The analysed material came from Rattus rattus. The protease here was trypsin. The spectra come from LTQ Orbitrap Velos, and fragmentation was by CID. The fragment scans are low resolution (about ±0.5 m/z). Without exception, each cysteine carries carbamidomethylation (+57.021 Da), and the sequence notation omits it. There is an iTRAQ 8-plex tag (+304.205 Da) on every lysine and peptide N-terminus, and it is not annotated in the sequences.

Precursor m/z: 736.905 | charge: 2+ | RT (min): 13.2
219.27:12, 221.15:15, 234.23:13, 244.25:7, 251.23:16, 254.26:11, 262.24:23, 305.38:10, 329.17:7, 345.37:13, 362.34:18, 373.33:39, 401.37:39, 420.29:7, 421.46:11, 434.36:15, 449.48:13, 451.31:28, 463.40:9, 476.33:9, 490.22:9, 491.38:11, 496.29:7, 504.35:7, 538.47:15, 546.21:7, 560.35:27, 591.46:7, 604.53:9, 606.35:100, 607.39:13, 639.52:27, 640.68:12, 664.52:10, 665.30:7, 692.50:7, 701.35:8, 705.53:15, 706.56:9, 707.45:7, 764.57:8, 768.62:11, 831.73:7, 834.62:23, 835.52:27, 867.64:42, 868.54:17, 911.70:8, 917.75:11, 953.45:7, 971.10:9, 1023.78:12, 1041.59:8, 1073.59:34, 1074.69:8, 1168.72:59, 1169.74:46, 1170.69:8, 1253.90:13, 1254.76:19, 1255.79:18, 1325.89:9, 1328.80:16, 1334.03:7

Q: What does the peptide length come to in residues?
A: 8 residues long.

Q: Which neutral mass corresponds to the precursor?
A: The m/z less the proton mass (1.00728), all multiplied by 2, is 1471.795 Da.

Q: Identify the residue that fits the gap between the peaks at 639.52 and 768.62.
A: A residue mass of 129.04, that of glutamate (E), matches the observed gap of 129.10.

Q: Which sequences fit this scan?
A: GEDVETSK (confident)

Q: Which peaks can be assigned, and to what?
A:
* 451.31 = y1
* 538.47 = y2
* 639.52 = y3
* 768.62 = y4
* 867.64 = y5
* 362.34 = b1
* 491.38 = b2
* 606.35 = b3
* 705.53 = b4
* 834.62 = b5
* 463.40 = a2
* 434.36 = y1-NH3 or y5++
* 607.39 = b3 iso1
* 640.68 = y3 iso1
* 706.56 = b4 iso1
* 868.54 = y5 iso1

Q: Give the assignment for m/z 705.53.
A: m/z: 705.53 | Ion: b4 | Description: the first 4 residues (GEDV), charge 1+